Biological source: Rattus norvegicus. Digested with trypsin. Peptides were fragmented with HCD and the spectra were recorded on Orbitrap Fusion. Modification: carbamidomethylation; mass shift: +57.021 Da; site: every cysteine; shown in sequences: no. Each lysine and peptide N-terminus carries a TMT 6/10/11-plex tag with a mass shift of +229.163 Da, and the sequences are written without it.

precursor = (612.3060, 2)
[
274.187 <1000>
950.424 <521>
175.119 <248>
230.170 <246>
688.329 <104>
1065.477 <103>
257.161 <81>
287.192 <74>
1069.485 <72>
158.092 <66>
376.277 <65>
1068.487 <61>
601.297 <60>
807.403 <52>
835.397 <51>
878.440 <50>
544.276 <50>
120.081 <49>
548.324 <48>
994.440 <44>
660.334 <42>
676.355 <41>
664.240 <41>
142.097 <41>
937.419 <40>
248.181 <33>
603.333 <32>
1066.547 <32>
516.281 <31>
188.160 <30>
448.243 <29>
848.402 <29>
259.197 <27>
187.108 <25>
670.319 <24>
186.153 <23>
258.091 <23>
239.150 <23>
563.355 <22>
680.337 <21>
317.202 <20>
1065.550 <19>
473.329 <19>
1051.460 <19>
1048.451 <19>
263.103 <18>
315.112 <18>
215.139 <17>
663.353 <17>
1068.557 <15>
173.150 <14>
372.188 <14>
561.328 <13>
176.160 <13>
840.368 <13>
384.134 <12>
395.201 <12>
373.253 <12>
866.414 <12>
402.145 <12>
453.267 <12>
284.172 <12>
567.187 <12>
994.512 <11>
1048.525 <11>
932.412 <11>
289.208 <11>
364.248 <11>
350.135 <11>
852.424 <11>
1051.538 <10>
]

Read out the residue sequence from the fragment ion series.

Converting the precursor at m/z 612.3060 (2+) to neutral mass gives 1222.597 Da.

With water plus a proton (19.018) as the starting point, the y ladder from the C-terminus reads:
y1 175.119: +156.101 = R
y2 274.187: +99.068 = V
y? 680.337: +406.150 = residues left unassigned
y? 840.368: +160.031 = C(+57.02)
y? 937.419: +97.051 = P
The last y ion falls 286.19 short of MH+, which corresponds to G with the terminal +229.16

b ladder (N-terminus first), start = proton (1.007):
b1 287.192: +286.185 = G with the terminal +229.16
b3 544.276: +257.084 = a gap consistent with C(+57.02) + P, or E + Q
b4 601.297: +57.021 = G
b5 688.329: +87.032 = S
b6 835.397: +147.068 = F
b7 950.424: +115.027 = D
Gap from the last b ion to MH+ - H2O: 255.17 = a gap consistent with R + V

The matched sequence, GPCGSFDVR, has a theoretical mass of 1222.597 Da.

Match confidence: 99%
Interpreted peaks: 120.081 = imm F | 158.092 = y1-NH3 | 175.119 = y1 | 230.170 = whole tag | 257.161 = y2-NH3 | 258.091 = int(PC) | 259.197 = a1 | 263.103 = int(FD) | 274.187 = y2 | 287.192 = b1 | 315.112 = int(PCG) | 350.135 = int(SFD) | 372.188 = y3-NH3 | 402.145 = int(PCGS) | 516.281 = a3 | 544.276 = b3 | 601.297 = b4 | 660.334 = a5 | 664.240 = int(PCGSFD) | 670.319 = b5-H2O | 680.337 = y6 | 688.329 = b5 | 807.403 = a6 | 835.397 = b6 | 840.368 = y7 | 932.412 = b7-H2O | 937.419 = y8 | 950.424 = b7